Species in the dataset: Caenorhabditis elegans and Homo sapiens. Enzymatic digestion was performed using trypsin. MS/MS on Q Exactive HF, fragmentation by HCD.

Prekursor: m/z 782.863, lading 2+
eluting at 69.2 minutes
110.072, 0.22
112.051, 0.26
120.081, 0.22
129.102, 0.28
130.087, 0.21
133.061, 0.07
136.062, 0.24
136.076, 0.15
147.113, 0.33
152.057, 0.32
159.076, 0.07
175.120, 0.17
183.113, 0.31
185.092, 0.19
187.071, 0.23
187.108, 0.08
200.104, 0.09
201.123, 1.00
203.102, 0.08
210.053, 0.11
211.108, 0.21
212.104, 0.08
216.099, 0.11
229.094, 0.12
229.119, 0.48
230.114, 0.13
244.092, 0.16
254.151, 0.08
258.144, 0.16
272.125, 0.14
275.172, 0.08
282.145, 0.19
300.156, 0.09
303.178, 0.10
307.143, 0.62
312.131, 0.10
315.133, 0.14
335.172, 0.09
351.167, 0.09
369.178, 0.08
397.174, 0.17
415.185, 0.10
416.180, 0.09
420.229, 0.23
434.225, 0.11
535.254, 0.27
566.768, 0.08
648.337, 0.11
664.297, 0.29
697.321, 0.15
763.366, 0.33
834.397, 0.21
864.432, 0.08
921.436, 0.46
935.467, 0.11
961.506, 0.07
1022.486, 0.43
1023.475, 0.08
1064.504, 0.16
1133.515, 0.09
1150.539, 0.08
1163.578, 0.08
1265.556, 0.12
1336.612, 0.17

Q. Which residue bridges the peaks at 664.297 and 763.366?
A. Observed difference: 99.069. Matching residue: valine (V). Residue mass: 99.068.

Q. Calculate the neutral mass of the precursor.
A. Mass (neutral) 1563.711 Da, computed as (m/z − 1.00728) × 2.

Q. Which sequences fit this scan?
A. EVADQTSAVEDIC(cam)K, probability 99%

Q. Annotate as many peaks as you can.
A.
129.10 y1-H2O
130.09 y1-NH3
147.11 y1
159.08 internal-SA
187.07 internal-AD
201.12 a2
211.11 b2-H2O
212.10 internal-QT-H2O
216.10 internal-DQ-CO
229.12 b2
230.11 internal-QT
244.09 internal-DQ
258.14 internal-SAV
282.15 b3-H2O
300.16 b3
307.14 y2
315.13 internal-ADQ
397.17 b4-H2O
415.19 b4
416.18 internal-ADQT
420.23 y3
535.25 y4
566.77 y10-H2O++
664.30 y5
763.37 y6
834.40 y7
921.44 y8
1022.49 y9
1133.52 y10-NH3
1150.54 y10
1265.56 y11
1336.61 y12
Further peaks fit a co-eluting peptide: TTAGAVEATSEITEGK/2 at m/z 782.89, with b2 203.10, y4 434.23, y8 864.43, y9 935.47, y10 1064.50, y11 1163.58